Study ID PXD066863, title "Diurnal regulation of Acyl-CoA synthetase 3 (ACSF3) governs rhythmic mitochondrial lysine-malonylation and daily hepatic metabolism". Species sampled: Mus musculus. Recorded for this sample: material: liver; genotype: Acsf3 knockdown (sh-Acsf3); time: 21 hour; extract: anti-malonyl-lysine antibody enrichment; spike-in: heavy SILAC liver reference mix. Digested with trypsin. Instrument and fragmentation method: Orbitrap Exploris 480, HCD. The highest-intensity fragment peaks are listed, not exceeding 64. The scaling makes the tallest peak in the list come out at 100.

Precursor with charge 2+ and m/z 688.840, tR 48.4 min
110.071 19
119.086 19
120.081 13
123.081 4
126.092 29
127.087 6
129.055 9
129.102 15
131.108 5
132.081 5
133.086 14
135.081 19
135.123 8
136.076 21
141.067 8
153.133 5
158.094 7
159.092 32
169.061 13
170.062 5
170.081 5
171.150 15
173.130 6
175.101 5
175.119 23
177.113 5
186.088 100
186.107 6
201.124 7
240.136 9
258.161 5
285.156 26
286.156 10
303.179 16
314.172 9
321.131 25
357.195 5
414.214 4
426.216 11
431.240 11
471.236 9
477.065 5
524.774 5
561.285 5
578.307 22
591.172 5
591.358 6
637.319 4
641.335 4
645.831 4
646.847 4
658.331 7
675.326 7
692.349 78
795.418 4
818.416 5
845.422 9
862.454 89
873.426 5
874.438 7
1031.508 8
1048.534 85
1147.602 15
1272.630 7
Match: ANVWK(mal)NFQQR (99%)
Calculated mass: 1375.6633 Da | Explained intensity: 38% | Cleavages seen: 8 of 9 | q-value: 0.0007
Assignments:
175.119	y1
303.179	y2
431.240	y3
578.307	y4
692.349	y5
186.088	b2
285.156	b3
471.236	b4
414.214	y3-NH3
561.285	y4-NH3
675.326	y5-NH3
169.061	b2-NH3
158.094	a2
120.081	immonium F
159.092	immonium W